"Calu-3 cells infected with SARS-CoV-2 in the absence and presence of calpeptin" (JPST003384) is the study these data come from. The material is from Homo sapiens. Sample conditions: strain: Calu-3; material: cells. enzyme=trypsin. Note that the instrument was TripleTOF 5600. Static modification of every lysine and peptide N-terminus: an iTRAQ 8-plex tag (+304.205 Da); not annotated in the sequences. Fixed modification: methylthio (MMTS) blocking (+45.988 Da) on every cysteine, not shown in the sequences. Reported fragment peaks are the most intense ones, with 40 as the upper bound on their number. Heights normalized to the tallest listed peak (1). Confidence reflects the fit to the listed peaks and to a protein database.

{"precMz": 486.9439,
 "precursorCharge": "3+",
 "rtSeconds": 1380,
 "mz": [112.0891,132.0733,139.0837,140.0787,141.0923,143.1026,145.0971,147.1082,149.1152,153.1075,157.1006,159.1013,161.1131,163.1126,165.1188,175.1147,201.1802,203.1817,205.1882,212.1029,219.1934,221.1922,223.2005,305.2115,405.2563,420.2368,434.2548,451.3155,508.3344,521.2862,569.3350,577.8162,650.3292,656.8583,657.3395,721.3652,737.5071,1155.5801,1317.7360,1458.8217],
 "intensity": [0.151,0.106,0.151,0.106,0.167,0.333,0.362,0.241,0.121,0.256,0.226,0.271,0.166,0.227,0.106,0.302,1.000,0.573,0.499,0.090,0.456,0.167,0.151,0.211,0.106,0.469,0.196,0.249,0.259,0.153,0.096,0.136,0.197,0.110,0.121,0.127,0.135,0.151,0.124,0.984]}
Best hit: DTEAMKR
Estimated probability: 90%
Mods: only the fixed ones
Error: -1.6 ppm
Matched intensity: 21%
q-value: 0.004
Source protein: Vinculin (VCL, P18206)
Species: Homo sapiens
Observed mass: 1457.810 Da
Explained peaks: 1458.8217 precursor; 420.2368 b1; 305.2115 intact tag; 650.3292 b3; 521.2862 b2; 721.3652 b4